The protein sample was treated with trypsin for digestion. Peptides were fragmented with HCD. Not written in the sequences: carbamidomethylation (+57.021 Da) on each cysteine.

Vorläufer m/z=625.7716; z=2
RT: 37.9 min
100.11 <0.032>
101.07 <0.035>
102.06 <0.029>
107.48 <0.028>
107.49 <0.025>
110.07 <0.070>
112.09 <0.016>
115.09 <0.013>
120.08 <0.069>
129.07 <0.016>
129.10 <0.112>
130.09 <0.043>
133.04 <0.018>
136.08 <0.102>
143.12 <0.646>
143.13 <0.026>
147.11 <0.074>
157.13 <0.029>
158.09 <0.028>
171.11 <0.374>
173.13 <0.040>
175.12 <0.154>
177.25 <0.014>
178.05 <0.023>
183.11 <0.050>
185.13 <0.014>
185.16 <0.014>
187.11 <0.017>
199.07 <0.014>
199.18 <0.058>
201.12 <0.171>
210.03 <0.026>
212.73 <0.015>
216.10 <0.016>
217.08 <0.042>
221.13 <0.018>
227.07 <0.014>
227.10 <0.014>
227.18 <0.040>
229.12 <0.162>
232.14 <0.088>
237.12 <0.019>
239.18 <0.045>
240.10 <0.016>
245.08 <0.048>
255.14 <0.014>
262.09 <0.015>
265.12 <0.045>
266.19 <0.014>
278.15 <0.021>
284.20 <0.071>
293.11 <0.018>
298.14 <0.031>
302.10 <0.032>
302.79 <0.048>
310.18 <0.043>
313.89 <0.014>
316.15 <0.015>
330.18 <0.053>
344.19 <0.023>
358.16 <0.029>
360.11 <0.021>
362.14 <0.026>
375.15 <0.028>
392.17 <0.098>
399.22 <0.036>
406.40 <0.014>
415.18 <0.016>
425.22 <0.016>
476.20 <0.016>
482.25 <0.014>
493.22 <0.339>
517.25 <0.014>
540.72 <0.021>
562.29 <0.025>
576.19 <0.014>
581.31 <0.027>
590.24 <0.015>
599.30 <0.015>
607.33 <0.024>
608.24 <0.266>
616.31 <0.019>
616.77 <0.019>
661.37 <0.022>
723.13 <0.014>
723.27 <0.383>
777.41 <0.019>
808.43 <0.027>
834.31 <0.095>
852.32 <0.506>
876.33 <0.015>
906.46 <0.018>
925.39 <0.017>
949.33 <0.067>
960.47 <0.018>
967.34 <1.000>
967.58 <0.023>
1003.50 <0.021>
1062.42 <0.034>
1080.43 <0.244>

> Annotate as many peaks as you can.
y_8 at 967.34; a_2 at 143.12; y_7 at 852.32; y_6 at 723.27; b_2 at 171.11; y_4 at 493.22; y_5 at 608.24; y_9 at 1080.43; int. LD-CO at 201.12; int. LD at 229.12; y_1 at 175.12; y_3 at 392.17; y_7-H2O at 834.31; y_2 at 232.14; b_3 at 284.20; y_8-H2O at 949.33; int. LL-CO at 199.18; int. DE at 245.08; int. DT at 217.08; int. LL at 227.18; b_4 at 399.22; y_9-H2O at 1062.42; Imm-E at 102.06; int. LDE at 358.16; y_3-NH3 at 375.15; y_1-NH3 at 158.09; y_6²⁺ at 362.14; int. DED at 360.11; y_9²⁺ at 540.72; precursor-H2O²⁺ at 616.77; Imm-C(cam) at 133.04; Imm-R-NH3 at 112.09; y_4-NH3 at 476.20; y_5-H2O at 590.24; b_3-H2O at 266.19; int. DT-H2O at 199.07; int. DE-H2O at 227.07

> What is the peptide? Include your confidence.
1. GLLDEDDTCGR (0.99)

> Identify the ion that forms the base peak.
The ion observed at m/z 967.34 is y_8. It represents the last 8 residues (DEDDTCGR), charge 1+.